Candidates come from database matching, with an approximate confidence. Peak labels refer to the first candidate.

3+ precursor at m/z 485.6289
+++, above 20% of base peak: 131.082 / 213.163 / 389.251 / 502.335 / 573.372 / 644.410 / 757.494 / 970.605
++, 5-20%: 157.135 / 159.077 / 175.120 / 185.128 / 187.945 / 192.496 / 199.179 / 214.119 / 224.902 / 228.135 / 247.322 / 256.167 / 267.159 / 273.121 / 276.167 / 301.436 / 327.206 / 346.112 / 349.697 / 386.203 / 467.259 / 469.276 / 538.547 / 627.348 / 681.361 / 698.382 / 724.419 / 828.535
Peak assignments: 131.082 = a2, 157.135 = internal AL-CO, 159.077 = b2, 175.120 = y1, 185.128 = internal AL, 214.119 = internal AAA, 228.135 = internal NL, 256.167 = internal AAL, 273.121 = b3, 276.167 = y2, 386.203 = b4, 389.251 = y3, 467.259 = b5-H2O, 502.335 = y4, 573.372 = y5, 627.348 = b7, 644.410 = y6, 681.361 = b8-NH3, 698.382 = b8, 757.494 = y7, 828.535 = y8, 970.605 = y10
Shortlist:
#1 SANLVAAALAAILTR (99%)
Modified residues: none
Intensity explained: 76%
Backbone bonds with an ion: 12 of 14
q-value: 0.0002
Organism: Danio rerio
Observed mass: 1453.865 Da
Order taken from the database: S1-A2

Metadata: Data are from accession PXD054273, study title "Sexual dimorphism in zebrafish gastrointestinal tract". The analysed material came from Danio rerio. Conditions of this sample: material: gastrointestinal tract. Protease: trypsin. The spectra come from Q Exactive HF, and fragmentation was by HCD.